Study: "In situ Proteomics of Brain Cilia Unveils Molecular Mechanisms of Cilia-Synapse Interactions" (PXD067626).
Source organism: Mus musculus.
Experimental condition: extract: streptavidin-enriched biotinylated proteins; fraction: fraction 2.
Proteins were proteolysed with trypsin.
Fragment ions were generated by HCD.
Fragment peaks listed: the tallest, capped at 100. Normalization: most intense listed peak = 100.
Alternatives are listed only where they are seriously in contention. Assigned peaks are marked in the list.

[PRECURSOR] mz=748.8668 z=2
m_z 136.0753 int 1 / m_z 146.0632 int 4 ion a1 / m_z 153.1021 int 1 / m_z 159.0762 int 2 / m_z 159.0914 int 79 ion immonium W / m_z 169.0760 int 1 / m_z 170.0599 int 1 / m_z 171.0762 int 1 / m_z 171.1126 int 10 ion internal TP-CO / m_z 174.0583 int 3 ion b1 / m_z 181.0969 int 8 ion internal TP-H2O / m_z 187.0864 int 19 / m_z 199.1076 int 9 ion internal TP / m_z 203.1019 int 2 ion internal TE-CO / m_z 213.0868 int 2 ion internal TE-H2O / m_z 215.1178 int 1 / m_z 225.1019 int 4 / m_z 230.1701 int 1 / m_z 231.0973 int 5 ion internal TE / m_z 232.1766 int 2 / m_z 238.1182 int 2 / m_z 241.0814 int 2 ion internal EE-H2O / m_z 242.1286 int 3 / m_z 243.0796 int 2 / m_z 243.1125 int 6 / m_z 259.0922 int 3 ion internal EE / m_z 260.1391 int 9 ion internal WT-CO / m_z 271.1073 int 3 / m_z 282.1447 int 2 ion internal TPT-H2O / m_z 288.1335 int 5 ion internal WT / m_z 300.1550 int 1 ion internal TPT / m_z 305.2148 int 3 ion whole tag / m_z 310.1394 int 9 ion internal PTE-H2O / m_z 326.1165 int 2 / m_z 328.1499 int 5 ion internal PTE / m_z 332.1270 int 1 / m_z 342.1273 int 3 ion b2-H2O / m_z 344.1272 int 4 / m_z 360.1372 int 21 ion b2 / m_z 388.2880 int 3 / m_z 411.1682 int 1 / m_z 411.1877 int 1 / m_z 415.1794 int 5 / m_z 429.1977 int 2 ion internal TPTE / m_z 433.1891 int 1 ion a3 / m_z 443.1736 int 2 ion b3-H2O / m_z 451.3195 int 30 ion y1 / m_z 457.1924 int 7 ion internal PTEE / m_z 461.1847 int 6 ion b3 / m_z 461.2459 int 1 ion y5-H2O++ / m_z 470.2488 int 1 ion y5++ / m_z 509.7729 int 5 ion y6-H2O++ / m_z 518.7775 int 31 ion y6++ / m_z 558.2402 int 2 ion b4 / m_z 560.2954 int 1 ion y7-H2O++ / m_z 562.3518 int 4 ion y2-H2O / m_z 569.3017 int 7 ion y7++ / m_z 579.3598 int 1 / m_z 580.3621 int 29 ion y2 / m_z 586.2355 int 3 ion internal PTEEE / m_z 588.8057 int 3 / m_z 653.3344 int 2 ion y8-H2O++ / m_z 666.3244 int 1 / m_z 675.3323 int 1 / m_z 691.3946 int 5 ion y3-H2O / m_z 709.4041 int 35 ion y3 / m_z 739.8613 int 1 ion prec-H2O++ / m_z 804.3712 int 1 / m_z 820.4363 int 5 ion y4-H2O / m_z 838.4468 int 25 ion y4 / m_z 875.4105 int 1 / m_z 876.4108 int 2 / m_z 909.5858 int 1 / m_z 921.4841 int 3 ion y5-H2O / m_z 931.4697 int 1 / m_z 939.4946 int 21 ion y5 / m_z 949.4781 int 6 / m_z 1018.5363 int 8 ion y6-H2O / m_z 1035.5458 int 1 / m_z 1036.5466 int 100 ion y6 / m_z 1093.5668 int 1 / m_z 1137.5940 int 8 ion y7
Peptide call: (ac)-MWTPTEEEK(tmtpro)
P(correct): 99%
Also possible: nothing close
Modified residues: acetylation on the N-terminus and a TMTpro tag on K9
Elemental formula: C60[13C]7H102N12[15N]2O22S
Explained intensity: 85%
Source protein: Dedicator of cytokinesis protein 3 (Dock3, Q8CIQ7)
Protein positions: 1-9
Measured neutral mass: 1495.719 Da
Order not shown by the fragments: none